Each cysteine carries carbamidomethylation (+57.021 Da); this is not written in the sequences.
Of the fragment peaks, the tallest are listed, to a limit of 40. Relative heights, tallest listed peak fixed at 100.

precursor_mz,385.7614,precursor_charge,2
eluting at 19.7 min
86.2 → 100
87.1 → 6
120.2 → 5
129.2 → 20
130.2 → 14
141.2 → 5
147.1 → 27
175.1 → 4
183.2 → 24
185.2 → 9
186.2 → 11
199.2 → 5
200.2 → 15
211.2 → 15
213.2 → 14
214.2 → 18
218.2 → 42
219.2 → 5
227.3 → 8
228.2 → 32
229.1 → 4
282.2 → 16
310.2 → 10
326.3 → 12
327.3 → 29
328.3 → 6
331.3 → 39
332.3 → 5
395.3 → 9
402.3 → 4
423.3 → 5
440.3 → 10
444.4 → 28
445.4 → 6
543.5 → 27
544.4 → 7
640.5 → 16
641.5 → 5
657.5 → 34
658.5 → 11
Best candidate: LNVLLAK
Reliability: secure
Modified residues: none; Chemical formula: C36H67N9O9; Cleavages seen: 6 of 6; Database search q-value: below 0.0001; From protein: Large ribosomal subunit protein uL10 (rpl10, A9A578); Location: 98-104; Protein's organism: Nitrosopumilus maritimus
Peaks accounted for:
y2 218.2
y3 331.3
y6 657.5
b2 228.2
b3 327.3
y4 444.4
y5 543.5
y1 147.1
y1-H2O 129.2
y6-NH3 640.5
a2 or y2-H2O 200.2
b2-NH3 211.2
y6 iso1 658.5
b3-NH3 310.2
b4 440.3
y5 iso1 544.4
y4 iso1 445.4
b4-NH3 423.3
y6-NH3 iso1 641.5

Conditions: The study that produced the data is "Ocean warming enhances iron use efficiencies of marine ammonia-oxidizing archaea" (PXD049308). The biological material was derived from Nitrosopumilus maritimus SCM1. Sample conditions: strain: SCM1; material: whole cells; medium: trace metal clean medium with 1 mM ammonia. Proteins were subjected to digestion with trypsin. Note that the instrument was Orbitrap Fusion. Fragment tolerance: 0.5 m/z.